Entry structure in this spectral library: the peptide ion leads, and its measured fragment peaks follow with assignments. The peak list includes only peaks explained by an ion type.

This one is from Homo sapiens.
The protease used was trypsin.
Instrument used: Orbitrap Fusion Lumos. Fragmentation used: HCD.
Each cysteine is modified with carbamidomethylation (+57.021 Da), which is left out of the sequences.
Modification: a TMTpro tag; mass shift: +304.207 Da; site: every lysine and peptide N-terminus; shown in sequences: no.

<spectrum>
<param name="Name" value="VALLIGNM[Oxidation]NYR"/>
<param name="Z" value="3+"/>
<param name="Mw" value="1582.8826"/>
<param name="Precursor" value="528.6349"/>
<ions>
  <pt Mz="136.0754" intensity="50" annotation="Y immonium"/>
  <pt Mz="175.1186" intensity="88" annotation="y1"/>
  <pt Mz="305.2140" intensity="59" annotation="cleaved tag"/>
  <pt Mz="338.1821" intensity="30" annotation="y2"/>
  <pt Mz="376.2878" intensity="71" annotation="a1"/>
  <pt Mz="404.2826" intensity="234" annotation="b1"/>
  <pt Mz="452.2250" intensity="78" annotation="y3"/>
  <pt Mz="475.3199" intensity="617" annotation="b2"/>
  <pt Mz="535.2620" intensity="47" annotation="y4-CH4SO"/>
  <pt Mz="560.4091" intensity="95" annotation="a3"/>
  <pt Mz="588.4041" intensity="1000" annotation="b3"/>
  <pt Mz="599.2598" intensity="30" annotation="y4"/>
  <pt Mz="649.3045" intensity="77" annotation="y5-CH4SO"/>
  <pt Mz="673.4935" intensity="48" annotation="a4"/>
  <pt Mz="701.4880" intensity="535" annotation="b4"/>
  <pt Mz="706.3263" intensity="543" annotation="y6-CH4SO"/>
  <pt Mz="713.3030" intensity="49" annotation="y5"/>
  <pt Mz="753.2980" intensity="33" annotation="y6-NH3"/>
  <pt Mz="770.3246" intensity="296" annotation="y6"/>
  <pt Mz="819.4102" intensity="254" annotation="y7-CH4SO"/>
  <pt Mz="883.4082" intensity="107" annotation="y7"/>
  <pt Mz="932.4930" intensity="27" annotation="y8-CH4SO"/>
</ions>
</spectrum>
Confidence: firm, 99%

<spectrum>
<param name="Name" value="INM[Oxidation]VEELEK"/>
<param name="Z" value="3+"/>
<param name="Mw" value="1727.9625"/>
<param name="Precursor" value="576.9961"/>
<ions>
  <pt Mz="215.1387" intensity="92" annotation="EL-CO internal"/>
  <pt Mz="229.1180" intensity="66" annotation="VE internal"/>
  <pt Mz="241.0816" intensity="88" annotation="EE-H2O internal"/>
  <pt Mz="243.1338" intensity="48" annotation="EL internal"/>
  <pt Mz="259.0923" intensity="151" annotation="EE internal"/>
  <pt Mz="281.6795" intensity="63" annotation="y2-H2O++"/>
  <pt Mz="305.2142" intensity="133" annotation="cleaved tag"/>
  <pt Mz="358.1605" intensity="37" annotation="VEE internal"/>
  <pt Mz="390.3036" intensity="54" annotation="a1"/>
  <pt Mz="418.2986" intensity="230" annotation="b1"/>
  <pt Mz="451.3201" intensity="847" annotation="y1"/>
  <pt Mz="532.3415" intensity="936" annotation="b2"/>
  <pt Mz="562.3520" intensity="165" annotation="y2-H2O"/>
  <pt Mz="580.3627" intensity="941" annotation="y2"/>
  <pt Mz="615.3786" intensity="142" annotation="b3-CH4SO"/>
  <pt Mz="679.3770" intensity="1000" annotation="b3"/>
  <pt Mz="693.4468" intensity="353" annotation="y3"/>
  <pt Mz="714.4469" intensity="66" annotation="b4-CH4SO"/>
  <pt Mz="750.4495" intensity="70" annotation="a4"/>
  <pt Mz="778.4449" intensity="309" annotation="b4"/>
  <pt Mz="804.4785" intensity="95" annotation="y4-H2O"/>
  <pt Mz="822.4890" intensity="241" annotation="y4"/>
  <pt Mz="843.4892" intensity="64" annotation="b5-CH4SO"/>
  <pt Mz="907.4872" intensity="151" annotation="b5"/>
  <pt Mz="933.5203" intensity="67" annotation="y5-H2O"/>
  <pt Mz="951.5312" intensity="149" annotation="y5"/>
  <pt Mz="972.5317" intensity="104" annotation="b6-CH4SO"/>
  <pt Mz="1036.5299" intensity="313" annotation="b6"/>
</ions>
</spectrum>
Confidence: firm, 99%

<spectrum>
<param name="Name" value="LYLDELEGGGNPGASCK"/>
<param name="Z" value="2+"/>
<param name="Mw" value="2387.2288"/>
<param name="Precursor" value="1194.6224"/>
<ions>
  <pt Mz="305.2141" intensity="167" annotation="cleaved tag"/>
  <pt Mz="390.3032" intensity="154" annotation="a1"/>
  <pt Mz="418.2984" intensity="533" annotation="b1"/>
  <pt Mz="451.3201" intensity="224" annotation="y1"/>
  <pt Mz="553.3672" intensity="56" annotation="a2"/>
  <pt Mz="581.3619" intensity="331" annotation="b2"/>
  <pt Mz="611.3505" intensity="184" annotation="y2"/>
  <pt Mz="666.4507" intensity="31" annotation="a3"/>
  <pt Mz="694.4454" intensity="187" annotation="b3"/>
  <pt Mz="698.3823" intensity="324" annotation="y3"/>
  <pt Mz="769.4204" intensity="104" annotation="y4"/>
  <pt Mz="809.4727" intensity="390" annotation="b4"/>
  <pt Mz="826.4423" intensity="59" annotation="y5"/>
  <pt Mz="905.4792" intensity="35" annotation="y6-H2O"/>
  <pt Mz="910.5188" intensity="43" annotation="a5"/>
  <pt Mz="923.4938" intensity="1000" annotation="y6"/>
  <pt Mz="938.5151" intensity="281" annotation="b5"/>
  <pt Mz="1023.6047" intensity="41" annotation="a6"/>
  <pt Mz="1037.5361" intensity="107" annotation="y7"/>
  <pt Mz="1051.5990" intensity="172" annotation="b6"/>
  <pt Mz="1094.5564" intensity="102" annotation="y8"/>
  <pt Mz="1151.5785" intensity="85" annotation="y9"/>
  <pt Mz="1180.6412" intensity="229" annotation="b7"/>
  <pt Mz="1186.1166" intensity="115" annotation="prec-NH3++"/>
  <pt Mz="1208.6007" intensity="257" annotation="y10"/>
  <pt Mz="1237.6639" intensity="65" annotation="b8"/>
  <pt Mz="1294.6852" intensity="56" annotation="b9"/>
  <pt Mz="1295.6865" intensity="64" annotation="b9 M+1"/>
  <pt Mz="1337.6412" intensity="100" annotation="y11"/>
  <pt Mz="1338.6460" intensity="110" annotation="y11 M+1"/>
  <pt Mz="1351.7079" intensity="88" annotation="b10"/>
  <pt Mz="1437.7581" intensity="41" annotation="a11"/>
  <pt Mz="1450.7252" intensity="78" annotation="y12"/>
  <pt Mz="1451.7294" intensity="85" annotation="y12 M+1"/>
  <pt Mz="1465.7474" intensity="285" annotation="b11"/>
  <pt Mz="1466.7500" intensity="345" annotation="b11 M+1"/>
  <pt Mz="1579.7722" intensity="51" annotation="y13"/>
  <pt Mz="1580.7709" intensity="81" annotation="y13 M+1"/>
  <pt Mz="1619.8219" intensity="37" annotation="b13"/>
  <pt Mz="1620.8252" intensity="42" annotation="b13 M+1"/>
  <pt Mz="1690.8690" intensity="27" annotation="b14"/>
  <pt Mz="1694.7979" intensity="51" annotation="y14"/>
  <pt Mz="1695.7980" intensity="59" annotation="y14 M+1"/>
</ions>
</spectrum>
Confidence: firm, 99%